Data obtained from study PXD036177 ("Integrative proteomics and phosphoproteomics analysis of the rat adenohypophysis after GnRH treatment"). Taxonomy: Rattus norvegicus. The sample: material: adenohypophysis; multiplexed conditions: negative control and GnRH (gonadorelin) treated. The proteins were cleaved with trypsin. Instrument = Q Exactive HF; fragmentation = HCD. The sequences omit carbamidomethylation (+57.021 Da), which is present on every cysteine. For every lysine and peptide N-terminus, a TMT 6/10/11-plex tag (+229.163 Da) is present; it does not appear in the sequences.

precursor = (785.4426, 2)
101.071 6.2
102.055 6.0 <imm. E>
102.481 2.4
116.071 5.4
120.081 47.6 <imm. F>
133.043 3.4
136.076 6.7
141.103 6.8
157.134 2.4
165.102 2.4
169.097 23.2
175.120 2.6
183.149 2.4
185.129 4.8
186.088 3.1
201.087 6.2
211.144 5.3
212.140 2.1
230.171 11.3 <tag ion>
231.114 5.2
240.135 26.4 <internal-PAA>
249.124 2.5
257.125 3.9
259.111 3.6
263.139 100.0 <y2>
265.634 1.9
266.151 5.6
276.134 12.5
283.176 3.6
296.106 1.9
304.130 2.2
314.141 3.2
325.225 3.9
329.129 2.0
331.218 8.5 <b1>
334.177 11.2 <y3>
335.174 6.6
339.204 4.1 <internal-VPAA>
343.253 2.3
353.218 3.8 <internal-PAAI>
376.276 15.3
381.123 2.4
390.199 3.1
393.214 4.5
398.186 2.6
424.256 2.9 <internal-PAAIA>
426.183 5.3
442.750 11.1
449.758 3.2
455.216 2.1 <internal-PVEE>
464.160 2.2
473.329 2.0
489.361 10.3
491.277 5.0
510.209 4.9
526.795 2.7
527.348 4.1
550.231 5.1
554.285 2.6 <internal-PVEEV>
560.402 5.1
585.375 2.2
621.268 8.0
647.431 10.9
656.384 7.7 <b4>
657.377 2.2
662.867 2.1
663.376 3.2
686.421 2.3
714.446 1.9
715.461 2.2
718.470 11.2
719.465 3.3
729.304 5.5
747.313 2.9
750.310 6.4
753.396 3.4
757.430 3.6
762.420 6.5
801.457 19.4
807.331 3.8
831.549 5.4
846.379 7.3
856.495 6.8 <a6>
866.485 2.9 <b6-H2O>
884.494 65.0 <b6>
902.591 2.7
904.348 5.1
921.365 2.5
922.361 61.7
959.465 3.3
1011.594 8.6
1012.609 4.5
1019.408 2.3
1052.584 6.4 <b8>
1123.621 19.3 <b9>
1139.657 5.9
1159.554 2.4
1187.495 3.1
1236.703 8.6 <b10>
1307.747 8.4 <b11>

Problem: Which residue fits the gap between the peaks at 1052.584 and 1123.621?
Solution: A residue mass of 71.037, that of alanine (A), matches the observed gap of 71.037.

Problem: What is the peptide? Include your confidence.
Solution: TPVEEVPAAIAPF
Confidence in the match: very high, 99%
Not ruled out: none close

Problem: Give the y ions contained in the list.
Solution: y2 and y3.

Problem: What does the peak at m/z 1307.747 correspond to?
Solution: m/z 1307.747 corresponds to b11, i.e. the first 11 residues (TPVEEVPAAIA), charge 1+.

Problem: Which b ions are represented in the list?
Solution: b1, b4, b6, b8, b9, b10 and b11.